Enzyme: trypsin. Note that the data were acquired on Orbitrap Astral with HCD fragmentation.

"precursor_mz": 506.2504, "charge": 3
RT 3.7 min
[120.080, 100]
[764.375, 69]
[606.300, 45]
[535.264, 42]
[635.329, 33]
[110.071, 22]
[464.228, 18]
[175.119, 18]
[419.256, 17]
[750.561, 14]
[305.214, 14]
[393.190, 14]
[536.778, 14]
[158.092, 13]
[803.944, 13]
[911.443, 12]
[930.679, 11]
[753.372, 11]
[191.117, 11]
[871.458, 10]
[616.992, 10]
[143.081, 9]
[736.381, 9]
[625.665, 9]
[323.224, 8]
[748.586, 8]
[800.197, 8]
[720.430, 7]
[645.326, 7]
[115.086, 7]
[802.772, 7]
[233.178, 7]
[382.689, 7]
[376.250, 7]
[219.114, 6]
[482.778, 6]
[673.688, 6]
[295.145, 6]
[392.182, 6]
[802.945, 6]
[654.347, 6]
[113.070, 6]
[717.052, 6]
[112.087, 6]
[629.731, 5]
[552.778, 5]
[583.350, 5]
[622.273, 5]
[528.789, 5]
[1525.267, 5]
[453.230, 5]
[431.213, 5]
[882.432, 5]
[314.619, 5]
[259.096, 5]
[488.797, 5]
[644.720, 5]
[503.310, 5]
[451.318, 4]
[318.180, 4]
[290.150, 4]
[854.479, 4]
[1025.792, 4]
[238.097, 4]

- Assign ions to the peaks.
  y1 (175.119) | y3 (393.190) | y4 (464.228) | y5 (535.264) | y6 (606.300) | y7 (753.372) | b1 (419.256) | b3 (635.329) | b4 (764.375) | b5 (911.443) | y1-NH3 (158.092) | y6-NH3++ (295.145) | a4 (736.381) | AA-CO internal (115.086) | AA internal (143.081) | FA-CO internal (191.117) | FA internal (219.114) | FAA internal (290.150) | imm(R-NH3) (112.087) | imm(F) (120.080) | cleaved tag (305.214)

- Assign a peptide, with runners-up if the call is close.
  - [TMTpro]-NSEEFAAAMSR 99%

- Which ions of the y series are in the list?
  y1, y3, y4, y5, y6 and y7.

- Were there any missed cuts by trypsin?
  There are none.